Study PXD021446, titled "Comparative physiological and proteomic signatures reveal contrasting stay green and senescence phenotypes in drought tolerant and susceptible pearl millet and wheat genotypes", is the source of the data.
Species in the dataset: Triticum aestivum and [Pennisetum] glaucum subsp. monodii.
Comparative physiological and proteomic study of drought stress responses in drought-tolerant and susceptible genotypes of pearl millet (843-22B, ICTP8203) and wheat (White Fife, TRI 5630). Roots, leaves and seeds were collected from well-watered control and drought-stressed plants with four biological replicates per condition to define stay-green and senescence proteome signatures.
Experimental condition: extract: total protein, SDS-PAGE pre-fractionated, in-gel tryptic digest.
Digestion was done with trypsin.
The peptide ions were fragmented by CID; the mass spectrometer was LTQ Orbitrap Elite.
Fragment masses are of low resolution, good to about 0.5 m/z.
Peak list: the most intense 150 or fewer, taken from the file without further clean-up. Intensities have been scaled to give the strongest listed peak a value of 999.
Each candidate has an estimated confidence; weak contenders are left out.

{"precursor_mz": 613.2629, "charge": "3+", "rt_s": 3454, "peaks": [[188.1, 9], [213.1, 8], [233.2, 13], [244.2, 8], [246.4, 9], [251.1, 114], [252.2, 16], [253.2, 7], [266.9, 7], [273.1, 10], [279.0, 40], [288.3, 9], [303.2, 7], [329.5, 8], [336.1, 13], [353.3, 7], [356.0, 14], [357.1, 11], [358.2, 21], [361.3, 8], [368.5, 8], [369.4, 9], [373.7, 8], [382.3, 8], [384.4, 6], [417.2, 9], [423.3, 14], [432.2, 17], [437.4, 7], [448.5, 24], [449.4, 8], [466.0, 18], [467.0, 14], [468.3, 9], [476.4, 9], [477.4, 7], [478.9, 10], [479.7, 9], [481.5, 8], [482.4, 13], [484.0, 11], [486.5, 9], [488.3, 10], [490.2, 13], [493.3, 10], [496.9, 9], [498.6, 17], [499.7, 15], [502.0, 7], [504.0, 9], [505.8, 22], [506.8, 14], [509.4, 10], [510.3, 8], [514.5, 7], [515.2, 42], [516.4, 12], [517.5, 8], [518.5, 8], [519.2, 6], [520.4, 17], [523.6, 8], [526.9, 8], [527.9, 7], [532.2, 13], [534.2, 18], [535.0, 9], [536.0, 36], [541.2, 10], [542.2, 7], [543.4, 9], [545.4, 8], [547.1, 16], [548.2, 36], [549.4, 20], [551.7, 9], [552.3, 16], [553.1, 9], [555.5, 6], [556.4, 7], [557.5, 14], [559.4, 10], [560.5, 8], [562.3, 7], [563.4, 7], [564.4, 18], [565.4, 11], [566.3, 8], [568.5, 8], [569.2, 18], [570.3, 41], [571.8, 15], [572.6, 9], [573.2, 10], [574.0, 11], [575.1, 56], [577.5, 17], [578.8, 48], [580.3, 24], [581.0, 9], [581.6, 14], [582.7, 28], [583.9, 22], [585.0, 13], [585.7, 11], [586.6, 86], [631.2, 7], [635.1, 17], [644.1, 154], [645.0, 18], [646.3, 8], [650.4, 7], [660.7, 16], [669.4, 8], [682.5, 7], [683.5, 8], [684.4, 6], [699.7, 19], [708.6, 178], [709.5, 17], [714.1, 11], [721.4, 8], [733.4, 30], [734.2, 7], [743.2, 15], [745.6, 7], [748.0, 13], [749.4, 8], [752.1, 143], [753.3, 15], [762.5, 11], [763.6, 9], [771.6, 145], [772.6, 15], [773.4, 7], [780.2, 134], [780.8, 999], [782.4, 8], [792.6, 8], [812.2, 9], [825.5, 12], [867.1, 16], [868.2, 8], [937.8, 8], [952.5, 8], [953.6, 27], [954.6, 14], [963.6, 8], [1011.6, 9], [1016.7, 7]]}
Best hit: DYGSEDTNGYRGGYGAR
Estimated confidence: firm
PTMs: none; Molecular formula: C76H108N24O30
Peak identities: 251.1 a2, 279.0 b2, 536.0 y10^2+, 575.1 y16^3+, 580.3 y6, 586.6 y11^2+, 644.1 y12^2+, 708.6 y13^2+, 752.1 y14^2+, 771.6 y15-H2O^2+ or y15-NH3^2+, 780.8 y15^2+